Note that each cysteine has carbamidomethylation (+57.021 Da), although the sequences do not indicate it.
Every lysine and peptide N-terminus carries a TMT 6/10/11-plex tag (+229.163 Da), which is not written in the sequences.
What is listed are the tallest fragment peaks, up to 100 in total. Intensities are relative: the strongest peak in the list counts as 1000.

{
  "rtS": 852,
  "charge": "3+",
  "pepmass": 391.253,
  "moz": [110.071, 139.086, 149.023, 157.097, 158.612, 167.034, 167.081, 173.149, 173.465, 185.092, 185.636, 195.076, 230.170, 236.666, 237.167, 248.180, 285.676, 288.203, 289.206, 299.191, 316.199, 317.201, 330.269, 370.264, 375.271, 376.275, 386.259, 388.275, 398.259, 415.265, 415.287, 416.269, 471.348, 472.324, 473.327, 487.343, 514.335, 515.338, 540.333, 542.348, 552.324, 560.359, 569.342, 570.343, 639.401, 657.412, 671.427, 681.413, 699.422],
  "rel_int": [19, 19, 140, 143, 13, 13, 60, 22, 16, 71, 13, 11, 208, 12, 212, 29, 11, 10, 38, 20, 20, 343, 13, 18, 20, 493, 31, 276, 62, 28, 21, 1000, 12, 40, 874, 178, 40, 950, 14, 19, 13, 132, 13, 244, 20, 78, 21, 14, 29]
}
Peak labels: no ion series assigned
Peptide call: unidentified
Observed mass: 1170.737 Da

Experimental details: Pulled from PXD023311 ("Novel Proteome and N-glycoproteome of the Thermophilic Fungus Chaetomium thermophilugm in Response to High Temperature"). Organism(s): Thermochaetoides thermophila. Experimental condition: strain: CGMCC 3.17990; material: mycelium; medium: CCM medium; time: 3 days growth; temperature: 30, 50 and 55 °C mixed in one TMT set; fraction: 18. Cleavage enzyme: trypsin. The mass spectrometer used was Q Exactive Plus, with HCD as the fragmentation method.